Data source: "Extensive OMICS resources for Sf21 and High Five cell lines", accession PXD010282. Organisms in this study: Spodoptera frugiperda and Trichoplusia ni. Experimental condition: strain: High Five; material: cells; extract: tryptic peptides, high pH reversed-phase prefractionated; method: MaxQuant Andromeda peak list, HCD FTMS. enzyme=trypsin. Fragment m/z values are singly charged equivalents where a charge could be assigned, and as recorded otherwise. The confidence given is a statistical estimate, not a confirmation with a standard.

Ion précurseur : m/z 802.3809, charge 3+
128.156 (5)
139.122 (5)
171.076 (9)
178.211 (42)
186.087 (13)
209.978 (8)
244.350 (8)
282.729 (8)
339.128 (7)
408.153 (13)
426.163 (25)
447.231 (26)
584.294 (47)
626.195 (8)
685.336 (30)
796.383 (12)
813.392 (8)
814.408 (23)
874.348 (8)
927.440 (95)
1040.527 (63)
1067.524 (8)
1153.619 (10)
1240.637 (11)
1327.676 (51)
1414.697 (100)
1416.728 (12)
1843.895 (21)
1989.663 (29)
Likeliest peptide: QGSTSTSENVSSSIINQTHGSQR
Confidence: firm, 99%
Other contenders: -
Mods: none; Monoisotopic mass: 2404.1215 Da; Mass error: -0.2 ppm; Matched intensity: 73%; Cleavages seen: 13 of 22; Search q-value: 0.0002; Taxon: Trichoplusia ni; Neutral mass: 2404.121 Da
Peaks accounted for: b2 = 186.087 | y4 = 447.231 | y5 = 584.294 | y6 = 685.336 | prec-H2O^3 = 796.383 | y7 = 813.392 | y15^2 = 814.408 | b9-H2O = 874.348 | y8 = 927.440 | y9 = 1040.527 | y10 = 1153.619 | y11 = 1240.637 | y12 = 1327.676 | y13 = 1414.697 | y17 = 1843.895